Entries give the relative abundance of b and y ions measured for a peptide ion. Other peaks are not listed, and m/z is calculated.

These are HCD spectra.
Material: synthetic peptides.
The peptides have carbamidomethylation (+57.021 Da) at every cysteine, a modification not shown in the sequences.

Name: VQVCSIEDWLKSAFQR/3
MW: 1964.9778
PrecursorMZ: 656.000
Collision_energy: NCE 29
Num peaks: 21
175.119 2 y1
228.134 59 b2
327.203 8 b3
368.709 2 y6²⁺
450.246 3 y3
518.290 3 y8²⁺
521.283 4 y4
575.804 4 y9²⁺
608.315 14 y5
640.325 8 y10²⁺
696.867 7 y11²⁺
736.410 10 y6
740.383 25 y12²⁺
820.398 54 y13²⁺
849.494 5 y7
869.933 100 y14²⁺
933.962 4 y15²⁺
1035.573 5 y8
1150.600 4 y9
1279.643 4 y10
1479.759 1 y12

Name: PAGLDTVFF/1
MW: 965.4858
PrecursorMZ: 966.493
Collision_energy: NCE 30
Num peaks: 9
169.097 18 b2
226.119 45 b3
313.155 10 y2
339.203 49 b4
412.223 2 y3
454.230 100 b5
555.277 45 b6
654.346 26 b7
801.414 9 b8

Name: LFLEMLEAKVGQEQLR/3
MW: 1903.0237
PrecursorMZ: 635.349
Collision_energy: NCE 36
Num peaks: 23
175.119 15 y1
261.160 68 b2
288.203 3 y2
374.244 5 b3
416.262 10 y3
479.277 11 y8²⁺
503.286 3 b4
514.796 13 y9²⁺
545.304 11 y4
579.317 10 y10²⁺
635.859 15 y11²⁺
673.363 10 y5
701.380 21 y12²⁺
730.384 100 y6
765.901 14 y13²⁺
822.443 20 y14²⁺
829.453 83 y7
895.977 6 y15²⁺
957.548 42 y8
1028.585 45 y9
1157.627 34 y10
1270.711 11 y11
1401.752 4 y12

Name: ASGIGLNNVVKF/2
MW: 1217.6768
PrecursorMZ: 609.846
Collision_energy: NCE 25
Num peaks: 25
159.076 10 b2
166.086 7 y1
216.098 9 b3
294.181 56 y2
329.182 20 b4
386.203 6 b5
393.250 14 y3
445.758 2 y8²⁺
492.318 3 y4
499.287 5 b6
502.300 8 y9²⁺
527.306 1 b11²⁺
530.811 11 y10²⁺
574.327 7 y11²⁺
606.361 5 y5
613.330 1 b7
720.404 17 y6
727.373 2 b8
826.442 10 b9
833.488 13 y7
890.509 100 y8
925.510 20 b10
1003.594 5 y9
1060.615 15 y10
1147.647 1 y11

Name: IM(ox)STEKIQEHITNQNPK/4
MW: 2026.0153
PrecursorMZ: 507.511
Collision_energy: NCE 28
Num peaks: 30
147.113 5 y1
244.166 15 y2
261.127 11 b2
348.159 2 b3
351.182 2 y6²⁺
358.208 4 y3
405.201 3 b10³⁺
407.725 4 y7²⁺
476.254 5 y8²⁺
476.578 3 b12³⁺
486.267 4 y4
526.946 2 y13³⁺
540.775 3 y9²⁺
560.629 8 y14³⁺
589.639 96 y15³⁺
600.310 18 y5
604.805 9 y10²⁺
607.298 23 b10²⁺
638.651 100 y16³⁺
661.347 13 y11²⁺
701.358 49 y6
706.344 3 b6
725.394 6 y12²⁺
789.915 8 y13²⁺
814.442 11 y7
835.414 2 b14²⁺
840.439 5 y14²⁺
883.955 3 y15²⁺
951.501 2 y8
1076.529 2 b9

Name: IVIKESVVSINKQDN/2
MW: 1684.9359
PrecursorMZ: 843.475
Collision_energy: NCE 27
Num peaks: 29
133.061 8 y1
213.160 63 b2
248.088 4 y2
326.244 21 b3
376.146 19 y3
454.339 8 b4
504.241 21 y4
583.381 30 b5
618.284 46 y5
670.413 21 b6
680.857 42 y12²⁺
719.935 38 b13²⁺
731.368 10 y6
737.399 56 y13²⁺
769.482 27 b7
777.448 100 b14²⁺
786.933 9 y14²⁺
818.400 73 y7
868.550 51 b8
917.469 51 y8
955.582 11 b9
1016.537 11 y9
1068.666 13 b10
1103.569 38 y10
1182.709 9 b11
1232.612 33 y11
1310.804 16 b12
1360.707 18 y12
1473.791 9 y13